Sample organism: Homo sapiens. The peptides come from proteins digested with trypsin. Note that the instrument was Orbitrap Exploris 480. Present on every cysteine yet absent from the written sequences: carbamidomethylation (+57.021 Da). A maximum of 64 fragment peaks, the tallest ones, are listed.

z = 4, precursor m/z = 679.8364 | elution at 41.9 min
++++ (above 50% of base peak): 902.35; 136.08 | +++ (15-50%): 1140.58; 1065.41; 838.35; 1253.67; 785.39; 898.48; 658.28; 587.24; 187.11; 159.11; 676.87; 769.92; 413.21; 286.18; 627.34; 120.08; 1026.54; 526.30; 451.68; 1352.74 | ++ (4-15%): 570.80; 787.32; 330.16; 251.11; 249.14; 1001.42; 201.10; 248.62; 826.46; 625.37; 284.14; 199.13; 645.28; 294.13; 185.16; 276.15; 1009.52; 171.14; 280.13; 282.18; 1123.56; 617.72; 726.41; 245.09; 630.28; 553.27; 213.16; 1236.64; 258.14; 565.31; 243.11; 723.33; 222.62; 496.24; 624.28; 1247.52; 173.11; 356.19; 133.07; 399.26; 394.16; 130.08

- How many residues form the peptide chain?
  It contains 22 residues.

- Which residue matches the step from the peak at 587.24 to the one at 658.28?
  Taking the difference yields 71.04, in agreement with alanine (A), residue mass 71.04.

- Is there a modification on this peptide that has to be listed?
  Yes, the peptide carries an acetaldehyde adduct on the N-terminus and oxidation on M2.

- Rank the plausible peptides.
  {"[Delta:H(2)C(2)]-RM[Oxidation]PCAEDYLSVVLNQLCVLHEK": "85%"}

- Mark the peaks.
  m/z 136.08: imm. Y
m/z 187.11: internal SV
m/z 213.16: internal VL
m/z 243.11: internal NQ
m/z 276.15: y2+
m/z 286.18: internal SVV
m/z 330.16: b2+
m/z 356.19: internal LNQ
m/z 394.16: b6++
m/z 399.26: internal LSVV
m/z 413.21: y3+
m/z 451.68: b7++
m/z 526.30: y4+
m/z 570.80: y9++
m/z 587.24: b4+
m/z 625.37: y5+
m/z 627.34: y10++
m/z 630.28: a5+
m/z 658.28: b5+
m/z 676.87: y11++
m/z 723.33: b12-H2O++
m/z 726.41: y12++
m/z 769.92: y13++
m/z 785.39: y6+
m/z 787.32: b6+
m/z 826.46: y14++
m/z 838.35: b7-CH4SO+
m/z 898.48: y7+
m/z 902.35: b7+
m/z 1001.42: b8-CH4SO+
m/z 1009.52: y8-NH3+
m/z 1026.54: y8+
m/z 1065.41: b8+
m/z 1123.56: y9-NH3+
m/z 1140.58: y9+
m/z 1236.64: y10-NH3+
m/z 1247.52: b10-H2O+
m/z 1253.67: y10+
m/z 1352.74: y11+